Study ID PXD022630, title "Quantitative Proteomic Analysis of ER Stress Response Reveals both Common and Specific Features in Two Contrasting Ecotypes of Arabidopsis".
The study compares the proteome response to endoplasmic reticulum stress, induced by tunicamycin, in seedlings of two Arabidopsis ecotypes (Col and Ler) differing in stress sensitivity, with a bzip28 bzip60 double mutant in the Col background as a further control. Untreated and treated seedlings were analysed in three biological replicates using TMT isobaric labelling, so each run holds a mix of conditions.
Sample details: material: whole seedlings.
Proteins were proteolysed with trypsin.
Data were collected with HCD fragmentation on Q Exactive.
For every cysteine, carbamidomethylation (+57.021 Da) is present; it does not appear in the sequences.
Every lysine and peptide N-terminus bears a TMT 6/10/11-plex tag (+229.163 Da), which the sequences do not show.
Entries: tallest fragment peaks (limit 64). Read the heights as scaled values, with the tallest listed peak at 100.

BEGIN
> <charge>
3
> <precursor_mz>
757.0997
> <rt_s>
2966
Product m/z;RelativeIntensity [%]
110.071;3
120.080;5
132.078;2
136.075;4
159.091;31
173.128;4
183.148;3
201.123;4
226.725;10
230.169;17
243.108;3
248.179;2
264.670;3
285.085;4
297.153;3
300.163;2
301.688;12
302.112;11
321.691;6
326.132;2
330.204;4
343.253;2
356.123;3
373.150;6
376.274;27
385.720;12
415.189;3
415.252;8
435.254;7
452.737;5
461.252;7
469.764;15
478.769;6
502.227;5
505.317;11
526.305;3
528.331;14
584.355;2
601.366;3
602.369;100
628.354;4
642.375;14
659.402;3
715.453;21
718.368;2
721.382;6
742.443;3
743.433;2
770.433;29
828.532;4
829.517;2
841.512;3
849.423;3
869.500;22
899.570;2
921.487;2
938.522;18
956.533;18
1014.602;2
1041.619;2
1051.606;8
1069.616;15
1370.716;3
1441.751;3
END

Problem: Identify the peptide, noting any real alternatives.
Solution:
1) NALNQVSLWDAIIPEK: 99%

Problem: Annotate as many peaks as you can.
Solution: 159.091 imm W, 173.128 int SL-CO, 201.123 int SL, 230.169 cleaved tag, 243.108 int NQ, 301.688 y3++, 302.112 int WD, 373.150 int WDA, 376.274 y1, 415.252 b2, 502.227 int SLWD, 505.317 y2, 528.331 b3, 584.355 y3-H2O, 602.369 y3, 642.375 b4, 715.453 y4, 742.443 a5, 770.433 b5, 828.532 y5, 841.512 a6, 869.500 b6, 899.570 y6, 938.522 b7-H2O, 956.533 b7, 1014.602 y7, 1041.619 a8, 1051.606 b8-H2O, 1069.616 b8, 1370.716 b10, 1441.751 b11

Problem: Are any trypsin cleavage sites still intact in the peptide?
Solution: Zero missed sites.

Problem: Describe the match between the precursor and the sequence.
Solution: The error is -4.9 ppm relative to the theoretical m/z of 757.1034.

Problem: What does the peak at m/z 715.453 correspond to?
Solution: At m/z 715.453 the ion is y4, which denotes the last 4 residues (IPEK), charge 1+.